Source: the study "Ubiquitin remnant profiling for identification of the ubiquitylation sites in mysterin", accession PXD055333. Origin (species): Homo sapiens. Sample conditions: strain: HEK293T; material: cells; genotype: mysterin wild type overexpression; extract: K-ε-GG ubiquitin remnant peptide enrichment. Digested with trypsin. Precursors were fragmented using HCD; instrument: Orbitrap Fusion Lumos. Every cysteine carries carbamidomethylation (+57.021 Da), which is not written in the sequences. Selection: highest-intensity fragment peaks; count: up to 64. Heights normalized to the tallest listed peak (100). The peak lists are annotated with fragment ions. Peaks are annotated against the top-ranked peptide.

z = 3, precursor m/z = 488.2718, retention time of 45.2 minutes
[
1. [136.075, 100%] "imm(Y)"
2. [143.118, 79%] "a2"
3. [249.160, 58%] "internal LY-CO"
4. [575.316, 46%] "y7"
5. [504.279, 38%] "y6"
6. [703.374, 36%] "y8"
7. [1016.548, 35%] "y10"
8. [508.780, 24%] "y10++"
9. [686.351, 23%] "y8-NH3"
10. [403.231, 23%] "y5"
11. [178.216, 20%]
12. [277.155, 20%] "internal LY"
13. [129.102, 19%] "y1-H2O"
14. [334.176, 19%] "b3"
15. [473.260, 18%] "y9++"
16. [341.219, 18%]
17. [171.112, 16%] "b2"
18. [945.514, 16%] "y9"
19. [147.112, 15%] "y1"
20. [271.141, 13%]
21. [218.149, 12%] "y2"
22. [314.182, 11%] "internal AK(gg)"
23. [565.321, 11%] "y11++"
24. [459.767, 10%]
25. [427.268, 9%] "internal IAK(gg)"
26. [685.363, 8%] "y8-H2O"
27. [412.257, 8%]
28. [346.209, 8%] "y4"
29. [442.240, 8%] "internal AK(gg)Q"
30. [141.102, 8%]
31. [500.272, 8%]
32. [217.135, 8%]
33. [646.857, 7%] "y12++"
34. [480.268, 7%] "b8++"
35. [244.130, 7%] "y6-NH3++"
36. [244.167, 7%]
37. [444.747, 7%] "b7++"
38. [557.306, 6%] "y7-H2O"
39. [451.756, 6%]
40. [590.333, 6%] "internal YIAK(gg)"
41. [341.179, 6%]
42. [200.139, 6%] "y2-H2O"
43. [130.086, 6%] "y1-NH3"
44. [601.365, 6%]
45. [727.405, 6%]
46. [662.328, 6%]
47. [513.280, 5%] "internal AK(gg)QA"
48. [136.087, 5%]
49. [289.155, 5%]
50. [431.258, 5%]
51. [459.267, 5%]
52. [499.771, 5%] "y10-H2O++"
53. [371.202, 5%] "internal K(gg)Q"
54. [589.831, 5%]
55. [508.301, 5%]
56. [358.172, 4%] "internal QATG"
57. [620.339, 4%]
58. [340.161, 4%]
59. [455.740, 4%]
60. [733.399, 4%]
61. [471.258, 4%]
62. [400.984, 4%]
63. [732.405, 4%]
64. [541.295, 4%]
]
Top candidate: GLYIAK(gg)QATGGAAK, 0.99
Chemical formula: C64H107N19O20
Theoretical neutral mass: 1461.7940 Da
Error: -0.3 ppm
Matched intensity: 79%
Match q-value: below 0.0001
Organism: Homo sapiens
Order taken from the database: G1-L2, G11-A12